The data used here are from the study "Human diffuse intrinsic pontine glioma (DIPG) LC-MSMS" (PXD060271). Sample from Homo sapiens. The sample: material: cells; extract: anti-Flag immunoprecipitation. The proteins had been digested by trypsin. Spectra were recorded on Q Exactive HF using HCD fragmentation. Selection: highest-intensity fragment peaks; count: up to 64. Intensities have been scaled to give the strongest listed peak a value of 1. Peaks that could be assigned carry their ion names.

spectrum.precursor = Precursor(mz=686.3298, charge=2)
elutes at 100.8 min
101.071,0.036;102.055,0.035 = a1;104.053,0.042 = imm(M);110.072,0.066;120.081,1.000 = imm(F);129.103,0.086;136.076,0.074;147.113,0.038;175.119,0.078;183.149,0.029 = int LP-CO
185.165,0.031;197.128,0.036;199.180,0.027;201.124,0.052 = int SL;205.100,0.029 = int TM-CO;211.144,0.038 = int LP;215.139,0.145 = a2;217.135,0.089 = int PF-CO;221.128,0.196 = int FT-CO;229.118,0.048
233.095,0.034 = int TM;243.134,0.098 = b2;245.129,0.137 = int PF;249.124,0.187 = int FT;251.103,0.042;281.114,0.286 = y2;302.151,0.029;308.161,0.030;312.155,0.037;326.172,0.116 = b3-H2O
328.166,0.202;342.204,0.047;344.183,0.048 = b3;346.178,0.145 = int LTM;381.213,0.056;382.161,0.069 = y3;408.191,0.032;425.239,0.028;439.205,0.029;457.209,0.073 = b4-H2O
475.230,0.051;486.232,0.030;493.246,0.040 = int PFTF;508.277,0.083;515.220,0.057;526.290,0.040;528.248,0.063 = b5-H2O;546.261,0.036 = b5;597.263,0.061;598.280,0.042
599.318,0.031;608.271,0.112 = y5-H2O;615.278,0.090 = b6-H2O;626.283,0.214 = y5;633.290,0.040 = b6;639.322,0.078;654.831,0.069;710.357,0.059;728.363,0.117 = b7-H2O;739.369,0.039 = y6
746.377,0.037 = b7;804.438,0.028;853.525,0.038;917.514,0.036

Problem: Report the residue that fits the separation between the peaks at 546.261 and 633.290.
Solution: For a gap of 87.029, the match is serine (S), with residue mass 87.032.

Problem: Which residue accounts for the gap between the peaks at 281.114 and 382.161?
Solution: Gap: 101.047 | Match: threonine (T) | Residue mass: 101.048

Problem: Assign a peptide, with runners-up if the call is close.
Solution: ELTMASLPFTFD
Posterior probability: 99%

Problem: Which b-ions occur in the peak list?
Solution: b2, b3, b5, b6 and b7.

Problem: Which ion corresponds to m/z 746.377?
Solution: For m/z 746.377, the assignment is b7: the first 7 residues (ELTMASL), charge 1+.